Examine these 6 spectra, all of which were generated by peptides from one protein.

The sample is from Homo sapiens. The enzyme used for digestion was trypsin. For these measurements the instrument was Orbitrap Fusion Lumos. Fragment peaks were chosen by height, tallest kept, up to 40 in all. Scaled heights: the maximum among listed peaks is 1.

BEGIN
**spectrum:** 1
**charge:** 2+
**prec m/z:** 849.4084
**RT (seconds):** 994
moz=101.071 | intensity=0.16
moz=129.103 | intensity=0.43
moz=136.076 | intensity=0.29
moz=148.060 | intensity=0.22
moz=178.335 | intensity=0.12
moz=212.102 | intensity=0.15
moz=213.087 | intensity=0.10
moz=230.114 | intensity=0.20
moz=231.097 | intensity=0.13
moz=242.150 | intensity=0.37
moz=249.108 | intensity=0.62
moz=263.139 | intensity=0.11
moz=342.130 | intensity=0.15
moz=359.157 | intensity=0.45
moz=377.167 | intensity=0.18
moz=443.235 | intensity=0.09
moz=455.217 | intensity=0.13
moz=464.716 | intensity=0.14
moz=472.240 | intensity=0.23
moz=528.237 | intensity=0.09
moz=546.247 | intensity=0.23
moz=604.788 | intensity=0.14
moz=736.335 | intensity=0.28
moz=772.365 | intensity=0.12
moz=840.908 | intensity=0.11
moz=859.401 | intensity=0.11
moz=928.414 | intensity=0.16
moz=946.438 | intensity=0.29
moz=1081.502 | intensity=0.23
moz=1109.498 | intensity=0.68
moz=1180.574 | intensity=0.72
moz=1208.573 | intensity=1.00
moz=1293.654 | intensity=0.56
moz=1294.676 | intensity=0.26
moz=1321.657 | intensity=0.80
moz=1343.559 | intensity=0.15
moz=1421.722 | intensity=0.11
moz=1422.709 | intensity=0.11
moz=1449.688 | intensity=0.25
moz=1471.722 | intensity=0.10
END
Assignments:
ion	m/z
b12	1208.573
b13	1321.657
a12	1180.574
b11	1109.498
y2	249.108
a13	1293.654
y3-H2O	359.157
int(LQ)	242.150
imm Y	136.076
b10	946.438
b14	1449.688
y4-H2O	472.240
b11-H2O 2+	546.247
a11	1081.502
y1	148.060
int(TQ)	230.114
y3	377.167
imm Q	101.071
b10-H2O	928.414
int(TQ-H2O)	212.102
b12 2+	604.788
b10-H2O 2+	464.716
y2-H2O	231.097
b8	772.365
a14	1421.722
b9	859.401
prec-NH3 2+	840.908
int(YV)	263.139
b4	443.235
Match: GRTQGGSQSSYVLQTE
Confidence in the match: 99%

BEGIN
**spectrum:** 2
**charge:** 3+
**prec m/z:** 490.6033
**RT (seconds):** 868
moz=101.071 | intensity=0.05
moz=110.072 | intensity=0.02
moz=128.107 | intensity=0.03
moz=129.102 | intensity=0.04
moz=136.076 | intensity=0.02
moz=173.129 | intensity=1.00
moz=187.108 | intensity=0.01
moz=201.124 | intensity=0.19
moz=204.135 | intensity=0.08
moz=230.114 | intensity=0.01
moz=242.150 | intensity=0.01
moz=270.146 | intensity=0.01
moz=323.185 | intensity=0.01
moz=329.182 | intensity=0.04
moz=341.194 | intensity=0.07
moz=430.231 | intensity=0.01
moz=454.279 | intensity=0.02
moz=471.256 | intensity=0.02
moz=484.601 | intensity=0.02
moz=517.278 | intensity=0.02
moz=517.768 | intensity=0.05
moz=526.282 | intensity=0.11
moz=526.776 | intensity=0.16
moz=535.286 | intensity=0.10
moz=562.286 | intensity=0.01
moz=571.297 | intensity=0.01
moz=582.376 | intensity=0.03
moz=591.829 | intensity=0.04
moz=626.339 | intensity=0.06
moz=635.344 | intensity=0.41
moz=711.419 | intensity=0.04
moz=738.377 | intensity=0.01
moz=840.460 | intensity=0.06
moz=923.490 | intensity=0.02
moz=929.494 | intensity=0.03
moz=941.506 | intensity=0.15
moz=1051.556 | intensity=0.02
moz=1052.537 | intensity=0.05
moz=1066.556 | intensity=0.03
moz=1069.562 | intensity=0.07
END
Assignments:
ion	m/z
a2	173.129
y11 2+	635.344
b2	201.124
y9-NH3 2+	526.776
y8	941.506
y9-H2O 2+	526.282
y9 2+	535.286
y2	204.135
y3	341.194
y9	1069.562
y11-H2O 2+	626.339
y7	840.460
y9-NH3	1052.537
imm Q	101.071
y10 2+	591.829
y6	711.419
int(SIQ)	329.182
y1-H2O	129.102
y5	582.376
imm H	110.072
y8 2+	471.256
y4	454.279
y9-H2O	1051.556
y8-H2O	923.490
prec-H2O 3+	484.601
int(IQ)	242.150
b3-H2O	270.146
int(SIQT)	430.231
int(QT)	230.114
y2-NH3	187.108
y3-H2O	323.185
Match: SISIQTEEKIHGK
Confidence in the match: 99%

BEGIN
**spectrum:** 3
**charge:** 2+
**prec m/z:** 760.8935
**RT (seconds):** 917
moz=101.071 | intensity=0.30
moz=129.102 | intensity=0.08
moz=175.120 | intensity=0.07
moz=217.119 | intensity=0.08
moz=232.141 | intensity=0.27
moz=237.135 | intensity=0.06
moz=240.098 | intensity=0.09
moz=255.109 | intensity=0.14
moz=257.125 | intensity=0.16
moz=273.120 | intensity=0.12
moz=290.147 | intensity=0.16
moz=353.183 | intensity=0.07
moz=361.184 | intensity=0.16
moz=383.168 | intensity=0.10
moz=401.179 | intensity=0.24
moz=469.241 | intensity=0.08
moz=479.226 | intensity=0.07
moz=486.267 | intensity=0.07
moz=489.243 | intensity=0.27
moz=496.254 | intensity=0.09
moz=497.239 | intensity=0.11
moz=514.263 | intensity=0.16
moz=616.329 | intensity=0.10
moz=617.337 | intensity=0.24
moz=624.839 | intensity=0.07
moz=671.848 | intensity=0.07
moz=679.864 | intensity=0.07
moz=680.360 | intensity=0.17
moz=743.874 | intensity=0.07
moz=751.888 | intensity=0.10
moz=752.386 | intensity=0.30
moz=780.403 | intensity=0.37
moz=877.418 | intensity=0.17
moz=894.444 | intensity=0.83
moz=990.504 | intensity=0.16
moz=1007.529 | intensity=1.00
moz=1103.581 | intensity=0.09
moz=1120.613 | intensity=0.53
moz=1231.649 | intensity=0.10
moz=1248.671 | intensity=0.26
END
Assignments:
ion	m/z
y8	1007.529
y7	894.444
y9	1120.613
y6	780.403
prec-NH3 2+	752.386
imm Q	101.071
y2	232.141
y4	489.243
y10	1248.671
b4	401.179
y5	617.337
y7-NH3	877.418
y11-NH3 2+	680.360
b5	514.263
int(QQ)	257.125
y3	361.184
y8-NH3	990.504
b3-H2O	255.109
b3	273.120
b5-NH3	497.239
y10-NH3 2+	616.329
y10-NH3	1231.649
prec-H2O 2+	751.888
b4-H2O	383.168
y9-NH3	1103.581
b5-H2O	496.254
y11-H2O 2+	679.864
y10 2+	624.839
y1	175.120
a5	486.267
Match: GSQQLLNYKQEGR
Confidence in the match: 99%

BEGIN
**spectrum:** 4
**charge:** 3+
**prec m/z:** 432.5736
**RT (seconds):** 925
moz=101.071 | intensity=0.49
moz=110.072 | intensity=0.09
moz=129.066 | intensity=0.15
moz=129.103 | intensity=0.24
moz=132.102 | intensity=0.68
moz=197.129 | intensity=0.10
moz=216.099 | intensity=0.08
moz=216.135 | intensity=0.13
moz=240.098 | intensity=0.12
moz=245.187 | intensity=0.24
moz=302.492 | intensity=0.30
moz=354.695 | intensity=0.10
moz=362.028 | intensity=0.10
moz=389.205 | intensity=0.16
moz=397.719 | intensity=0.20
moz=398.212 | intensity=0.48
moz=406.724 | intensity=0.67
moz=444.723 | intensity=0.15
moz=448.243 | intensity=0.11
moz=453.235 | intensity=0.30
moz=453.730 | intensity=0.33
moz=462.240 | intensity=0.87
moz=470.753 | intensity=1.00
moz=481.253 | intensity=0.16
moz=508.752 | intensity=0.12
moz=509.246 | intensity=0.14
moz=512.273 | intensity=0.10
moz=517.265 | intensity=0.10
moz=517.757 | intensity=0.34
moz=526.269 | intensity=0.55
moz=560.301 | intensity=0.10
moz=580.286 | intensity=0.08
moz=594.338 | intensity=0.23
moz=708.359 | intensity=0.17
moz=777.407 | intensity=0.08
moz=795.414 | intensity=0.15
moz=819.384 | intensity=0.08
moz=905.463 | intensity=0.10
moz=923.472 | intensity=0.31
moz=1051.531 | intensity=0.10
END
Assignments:
ion	m/z
b9 2+	462.240
y1	132.102
b10 2+	526.269
imm Q	101.071
b8 2+	398.212
b10-NH3 2+	517.757
b9-NH3 2+	453.730
b9	923.472
b9-H2O 2+	453.235
y2	245.187
b5	594.338
b4	481.253
b8-H2O 2+	389.205
b8	795.414
b2	216.135
b7 2+	354.695
b10	1051.531
b9-H2O	905.463
b10-H2O 2+	517.265
imm H	110.072
int(SQ)	216.099
b8-H2O	777.407
Match: SKQHLGGSQQLL
Confidence in the match: 99%

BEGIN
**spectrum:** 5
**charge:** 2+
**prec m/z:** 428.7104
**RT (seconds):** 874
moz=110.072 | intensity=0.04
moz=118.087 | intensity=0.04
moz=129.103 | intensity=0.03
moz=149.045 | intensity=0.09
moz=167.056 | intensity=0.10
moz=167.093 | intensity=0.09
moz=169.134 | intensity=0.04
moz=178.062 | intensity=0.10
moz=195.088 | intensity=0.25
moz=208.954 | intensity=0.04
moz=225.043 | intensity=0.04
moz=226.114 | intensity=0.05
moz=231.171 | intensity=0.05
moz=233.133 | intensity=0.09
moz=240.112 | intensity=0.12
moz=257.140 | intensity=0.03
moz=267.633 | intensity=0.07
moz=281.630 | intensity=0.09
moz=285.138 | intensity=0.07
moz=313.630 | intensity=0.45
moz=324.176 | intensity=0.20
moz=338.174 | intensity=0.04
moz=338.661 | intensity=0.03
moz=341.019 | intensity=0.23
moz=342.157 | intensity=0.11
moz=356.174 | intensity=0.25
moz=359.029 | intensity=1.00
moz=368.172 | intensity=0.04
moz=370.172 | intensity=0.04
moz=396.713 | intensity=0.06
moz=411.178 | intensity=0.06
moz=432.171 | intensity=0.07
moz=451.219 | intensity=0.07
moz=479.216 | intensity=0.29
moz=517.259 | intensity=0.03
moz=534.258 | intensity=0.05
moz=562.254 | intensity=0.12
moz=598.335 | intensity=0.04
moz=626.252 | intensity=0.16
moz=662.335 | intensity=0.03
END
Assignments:
ion	m/z
b5 2+	313.630
b4	479.216
b2	195.088
b5	626.252
b5-CH4SO	562.254
b4 2+	240.112
b3	342.157
a2	167.093
int(FHM[+15.9949])	432.171
a4	451.219
prec-CH4SO 2+	396.713
y2	231.171
imm H	110.072
b6 2+	370.172
y1	118.087
y5-CH4SO	598.335
y5	662.335
Match: GHFHM[+15.9949]IV
Confidence in the match: 98%

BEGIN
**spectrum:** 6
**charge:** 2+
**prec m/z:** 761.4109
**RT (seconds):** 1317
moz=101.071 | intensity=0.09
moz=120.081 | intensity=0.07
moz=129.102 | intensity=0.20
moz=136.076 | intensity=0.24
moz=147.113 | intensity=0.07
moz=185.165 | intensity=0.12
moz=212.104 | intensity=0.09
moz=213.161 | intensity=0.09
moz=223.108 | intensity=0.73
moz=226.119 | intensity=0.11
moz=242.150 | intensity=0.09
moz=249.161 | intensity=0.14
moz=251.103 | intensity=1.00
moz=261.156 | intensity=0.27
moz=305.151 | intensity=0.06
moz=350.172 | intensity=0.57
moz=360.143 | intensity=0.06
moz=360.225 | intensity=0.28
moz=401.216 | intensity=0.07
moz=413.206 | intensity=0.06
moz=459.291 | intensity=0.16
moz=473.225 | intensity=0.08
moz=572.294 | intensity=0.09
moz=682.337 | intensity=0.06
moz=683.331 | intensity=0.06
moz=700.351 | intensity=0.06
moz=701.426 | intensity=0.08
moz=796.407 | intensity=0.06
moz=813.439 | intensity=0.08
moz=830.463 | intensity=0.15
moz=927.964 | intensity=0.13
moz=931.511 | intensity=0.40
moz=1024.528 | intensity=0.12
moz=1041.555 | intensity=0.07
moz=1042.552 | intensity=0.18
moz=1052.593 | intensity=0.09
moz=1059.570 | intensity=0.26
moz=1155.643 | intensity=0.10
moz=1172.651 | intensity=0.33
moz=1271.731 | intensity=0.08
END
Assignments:
ion	m/z
b2	251.103
a2	223.108
b3	350.172
y8	931.511
y10	1172.651
y3	360.225
y2	261.156
y9	1059.570
imm Y	136.076
y1-H2O	129.102
y9-NH3	1042.552
y4	459.291
y7	830.463
int(VL-CO)	185.165
int(VL)	213.161
imm Q	101.071
int(LQ)	242.150
y11	1271.731
int(TEEL)	473.225
y7-NH3	813.439
y6	701.426
y9-H2O	1041.555
y1	147.113
int(TEE)	360.143
Match: SYVLQTEELVVNK
Confidence in the match: 99%

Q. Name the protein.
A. Semenogelin-2 (SEMG2, Q02383).

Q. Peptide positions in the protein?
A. SKQHLGGSQQLL (96-107), GSQQLLNYKQEGR (102-114), GHFHMIV (121-127), GRTQGGSQSSYVLQTE (184-199), SYVLQTEELVVNK (193-205), SISIQTEEKIHGK (313-325).

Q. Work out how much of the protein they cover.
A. 61 of its 582 residues (10%).